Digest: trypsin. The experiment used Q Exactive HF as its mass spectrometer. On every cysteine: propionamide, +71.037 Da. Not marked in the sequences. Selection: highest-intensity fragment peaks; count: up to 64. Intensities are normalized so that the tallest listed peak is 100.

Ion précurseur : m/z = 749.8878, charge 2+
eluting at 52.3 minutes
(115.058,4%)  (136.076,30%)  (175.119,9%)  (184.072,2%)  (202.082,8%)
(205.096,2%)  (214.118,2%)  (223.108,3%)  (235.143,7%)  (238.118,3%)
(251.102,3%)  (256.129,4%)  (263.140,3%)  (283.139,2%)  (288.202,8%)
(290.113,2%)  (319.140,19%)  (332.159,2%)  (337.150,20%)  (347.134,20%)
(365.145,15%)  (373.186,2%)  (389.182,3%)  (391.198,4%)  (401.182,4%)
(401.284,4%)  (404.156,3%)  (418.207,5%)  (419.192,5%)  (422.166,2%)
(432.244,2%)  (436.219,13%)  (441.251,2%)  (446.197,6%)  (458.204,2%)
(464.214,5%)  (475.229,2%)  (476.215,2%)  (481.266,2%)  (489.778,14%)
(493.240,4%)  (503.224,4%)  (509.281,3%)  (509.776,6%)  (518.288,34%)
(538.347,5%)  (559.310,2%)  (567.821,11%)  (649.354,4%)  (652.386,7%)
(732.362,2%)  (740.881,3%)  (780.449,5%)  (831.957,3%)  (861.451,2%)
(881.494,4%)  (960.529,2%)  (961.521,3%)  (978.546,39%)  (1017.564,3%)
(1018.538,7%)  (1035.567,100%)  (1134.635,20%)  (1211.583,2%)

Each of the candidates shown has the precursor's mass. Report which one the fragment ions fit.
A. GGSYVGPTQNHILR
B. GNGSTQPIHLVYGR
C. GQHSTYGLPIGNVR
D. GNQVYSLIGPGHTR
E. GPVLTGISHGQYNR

Answer: A
Matched b and y fragment ions: 19 for A, 1 for B, 1 for C, 1 for D and 1 for E.

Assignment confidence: confident
What each peak is: immonium Y (136.076) | y1 (175.119) | b3-H2O (184.072) | b3 (202.082) | internal SY-CO (223.108) | internal YV-CO (235.143) | internal GPT-H2O (238.118) | internal SY (251.102) | internal GPT (256.129) | internal YV (263.140) | y2 (288.202) | a4 (337.150) | b4-H2O (347.134) | b4 (365.145) | y3 (401.284) | y7-H2O++ (432.244) | a5 (436.219) | y7++ (441.251) | b5 (464.214) | y8-NH3++ (481.266) | y8++ (489.778) | b6-H2O (503.224) | y9-H2O++ (509.281) | y9-NH3++ (509.776) | y9++ (518.288) | y4 (538.347) | y10-NH3++ (559.310) | y10++ (567.821) | y11++ (649.354) | y5 (652.386) | precursor-H2O++ (740.881) | y6 (780.449) | y7 (881.494) | y8-H2O (960.529) | y8-NH3 (961.521) | y8 (978.546) | y9-H2O (1017.564) | y9-NH3 (1018.538) | y9 (1035.567) | y10 (1134.635) | b12 (1211.583)